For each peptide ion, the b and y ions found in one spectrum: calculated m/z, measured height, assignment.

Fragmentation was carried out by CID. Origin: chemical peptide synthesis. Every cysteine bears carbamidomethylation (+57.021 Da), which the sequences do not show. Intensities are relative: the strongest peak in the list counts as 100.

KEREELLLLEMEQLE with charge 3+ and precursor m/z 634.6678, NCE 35
261.145 6 y2
389.203 2 y3
449.753 3 b7^2+
506.295 8 b8^2+
518.246 1 y4
543.289 1 b4
562.837 8 b9^2+
627.359 3 b10^2+
649.286 2 y5
692.879 8 b11^2+
757.400 6 b12^2+
778.329 4 y6
821.429 86 b13^2+
822.929 24 y13^2+
877.971 100 b14^2+
887.451 2 y14^2+
891.413 2 y7

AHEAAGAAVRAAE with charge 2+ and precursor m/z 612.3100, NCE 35
209.103 28 b2
338.146 29 b3
409.183 18 b4
446.236 20 y4
467.746 13 b10^2+
480.220 35 b5
503.265 32 b11^2+
508.262 1 y11^2+
537.242 11 b6
538.783 100 b12^2+
545.304 16 y5
576.791 22 y12^2+
616.341 2 y6
679.316 16 b8
687.378 15 y7
744.400 69 y8
778.384 15 b9
815.437 43 y9
886.474 48 y10
934.485 4 b10
1005.522 2 b11
1015.517 66 y11
1076.560 2 b12

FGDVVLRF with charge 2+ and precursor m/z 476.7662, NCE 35
166.086 17 y1
205.097 12 b2
320.124 33 b3
322.187 25 y2
374.721 5 y6^2+
394.227 34 b7^2+
403.232 2 y7^2+
419.193 43 b4
435.271 62 y3
518.261 28 b5
534.340 100 y4
631.345 12 b6
633.408 24 y5
748.435 27 y6
787.446 31 b7
805.457 12 y7

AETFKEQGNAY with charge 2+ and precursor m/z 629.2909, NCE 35
182.081 6 y1
201.087 9 b2
253.118 17 y2
302.135 10 b3
353.674 1 b6^2+
367.161 3 y3
405.193 1 y7^2+
424.183 12 y4
449.203 7 b4
503.235 13 b9^2+
529.251 100 y9^2+
538.754 96 b10^2+
552.241 9 y5
577.298 8 b5
593.772 3 y10^2+
681.284 8 y6
706.341 10 b6
809.379 26 y7
834.399 37 b7
891.421 8 b8
956.447 16 y8
1005.464 26 b9
1057.495 28 y9
1076.501 18 b10

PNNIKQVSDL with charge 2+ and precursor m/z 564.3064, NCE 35
212.103 9 b2
247.129 10 y2
284.166 1 b5^2+
326.146 13 b3
334.161 10 y3
397.730 3 b7^2+
433.229 7 y4
439.230 25 b4
441.246 6 b8^2+
498.759 100 b9^2+
515.780 1 y9^2+
689.383 35 y6
695.383 8 b6
794.452 39 b7
802.467 10 y7
881.484 15 b8
916.510 19 y8
996.511 3 b9
1030.553 6 y9

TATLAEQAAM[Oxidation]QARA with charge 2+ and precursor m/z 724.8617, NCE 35
246.156 16 y2
274.140 1 b3
317.193 6 y3
387.224 1 b4
445.252 16 y4
458.261 3 b5
587.304 4 b6
588.296 4 y11^2+
592.287 19 y5
638.819 9 y12^2+
663.324 24 y6
680.338 100 b13^2+
715.362 11 b7
734.361 13 y7
786.399 10 b8
857.436 9 b9
862.420 14 y8
991.463 17 y9
1004.472 11 b10
1062.500 9 y10
1132.530 9 b11
1175.584 2 y11
1203.567 36 b12

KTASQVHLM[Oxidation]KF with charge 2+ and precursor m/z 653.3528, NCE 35
294.181 13 y2
301.187 3 b3
346.183 6 y5^2+
376.706 10 b7^2+
433.248 6 b8^2+
441.217 19 y3
503.263 6 y8^2+
506.766 26 b9^2+
538.781 45 y9^2+
554.301 16 y4
570.813 100 b10^2+
589.305 45 y10^2+
615.346 10 b6
691.360 16 y5
752.405 23 b7
790.428 10 y6
865.489 35 b8
918.487 3 y7
1005.519 6 y8
1012.524 26 b9
1076.556 6 y9

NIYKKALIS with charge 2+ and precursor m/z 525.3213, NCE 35
219.134 7 y2
228.134 24 b2
332.218 1 y3
359.716 3 b6^2+
391.198 8 b3
411.758 17 y7^2+
468.300 12 y8^2+
472.800 29 b8^2+
531.350 3 y5
647.388 1 b5
659.445 14 y6
718.425 30 b6
822.508 100 y7
831.509 10 b7
935.592 2 y8
944.593 2 b8

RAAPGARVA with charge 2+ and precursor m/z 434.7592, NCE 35
189.123 6 y2
227.132 1 b5^2+
228.146 3 b2
262.651 4 b6^2+
285.672 4 y6^2+
299.183 21 b3
340.701 100 b7^2+
345.224 4 y3
356.709 11 y8^2+
390.235 31 b8^2+
396.235 5 b4
416.262 17 y4
453.257 13 b5
473.283 3 y5
524.294 16 b6
570.336 17 y6
641.373 15 y7
712.410 21 y8
779.464 2 b8

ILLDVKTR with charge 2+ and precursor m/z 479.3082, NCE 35
175.119 2 y1
227.175 39 b2
252.169 7 y4^2+
276.167 9 y2
309.682 3 y5^2+
340.259 4 b3
341.729 5 b6^2+
366.224 100 y6^2+
392.252 2 b7^2+
404.262 23 y3
422.766 67 y7^2+
455.286 14 b4
503.330 30 y4
554.355 4 b5
618.357 42 y5
682.450 3 b6
731.441 99 y6
783.497 2 b7
844.525 5 y7

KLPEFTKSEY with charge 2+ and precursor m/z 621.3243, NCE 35
242.186 15 b2
398.156 1 y3
466.266 1 b8^2+
468.282 3 b4
500.735 55 y8^2+
526.251 4 y4
530.787 25 b9^2+
557.277 21 y9^2+
627.298 3 y5
716.398 5 b6
774.367 8 y6
844.493 8 b7
903.409 3 y7
931.525 2 b8
1000.462 100 y8
1060.567 2 b9
1113.546 14 y9

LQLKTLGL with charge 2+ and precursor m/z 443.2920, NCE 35
132.102 1 y1
189.123 4 y2
242.150 46 b2
355.234 10 b3
377.745 8 b7^2+
386.750 9 y7^2+
403.255 2 y4
531.350 18 y5
644.434 100 y6
697.461 9 b6
754.482 5 b7
772.493 4 y7